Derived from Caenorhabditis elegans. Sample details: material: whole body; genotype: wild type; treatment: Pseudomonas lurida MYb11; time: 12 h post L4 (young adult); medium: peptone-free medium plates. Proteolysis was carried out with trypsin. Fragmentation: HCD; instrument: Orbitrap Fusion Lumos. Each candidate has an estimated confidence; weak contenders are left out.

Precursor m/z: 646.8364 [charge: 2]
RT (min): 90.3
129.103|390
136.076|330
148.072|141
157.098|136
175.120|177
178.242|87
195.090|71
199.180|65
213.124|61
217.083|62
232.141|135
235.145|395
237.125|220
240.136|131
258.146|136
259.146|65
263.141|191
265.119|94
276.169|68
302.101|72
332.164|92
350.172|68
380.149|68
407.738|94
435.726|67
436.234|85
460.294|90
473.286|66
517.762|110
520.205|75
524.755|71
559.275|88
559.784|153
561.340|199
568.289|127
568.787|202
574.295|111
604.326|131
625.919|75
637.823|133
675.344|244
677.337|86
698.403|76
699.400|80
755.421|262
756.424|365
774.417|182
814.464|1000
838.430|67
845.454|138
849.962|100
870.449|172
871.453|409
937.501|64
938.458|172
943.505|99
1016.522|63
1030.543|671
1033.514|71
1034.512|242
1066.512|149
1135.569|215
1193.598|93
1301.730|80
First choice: VYSEPLMVQAR [near certain, 99%]
Modified residues: none | Mass error: -0.9 ppm | Share of listed intensity explained: 34% | From protein: Argonaute protein wago-1 (wago-1, Q21770)
Fragment matches:
- y7, 814.464
- y9, 1030.543
- a2, 235.145
- immonium Y, 136.076
- b2, 263.141
- y1, 175.120
- y5, 604.326
- y8, 943.505
- y7²⁺, 407.738
- y10, 1193.598
- b3-H2O, 332.164
- int(YSE), 380.149
- b3, 350.172
- y4, 473.286